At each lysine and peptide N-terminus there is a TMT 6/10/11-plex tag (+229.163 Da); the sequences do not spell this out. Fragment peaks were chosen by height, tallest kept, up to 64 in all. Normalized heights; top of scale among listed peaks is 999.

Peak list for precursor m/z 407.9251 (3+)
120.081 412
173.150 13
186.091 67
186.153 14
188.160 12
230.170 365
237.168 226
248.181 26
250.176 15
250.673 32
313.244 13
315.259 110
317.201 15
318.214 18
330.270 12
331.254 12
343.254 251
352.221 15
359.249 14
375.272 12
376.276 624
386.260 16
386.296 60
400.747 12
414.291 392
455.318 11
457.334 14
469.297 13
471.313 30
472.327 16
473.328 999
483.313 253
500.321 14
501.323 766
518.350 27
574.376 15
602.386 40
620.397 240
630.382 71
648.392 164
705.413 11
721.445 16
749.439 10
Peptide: LASFTPK
Estimated probability: 50%
Next best: IASFTPK [50%]
I/L variants: identical fragment masses.
Precursor neutral mass: 1220.753 Da
Fragment assignments, taking the likeliest candidate:
120.081  immonium F
230.170  tag ion
237.168  y2^2
315.259  a1
343.254  b1
352.221  y4-18^2
359.249  y1-17
376.276  y1
386.296  a2
414.291  b2
455.318  y2-18
473.328  y2
483.313  b3-18
501.323  b3
574.376  y3
620.397  a4
630.382  b4-18
648.392  b4
721.445  y4
749.439  b5

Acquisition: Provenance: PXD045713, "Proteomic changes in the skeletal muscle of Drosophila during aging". The sample was sourced from Drosophila melanogaster. Sample details: run type: fraction series; strain: w1118; material: thorax (skeletal muscle), male; mixed conditions: age 1 week and 8 weeks; fraction: 13. Cleavage enzyme: trypsin. Spectra from Orbitrap Fusion, fragmentation method HCD.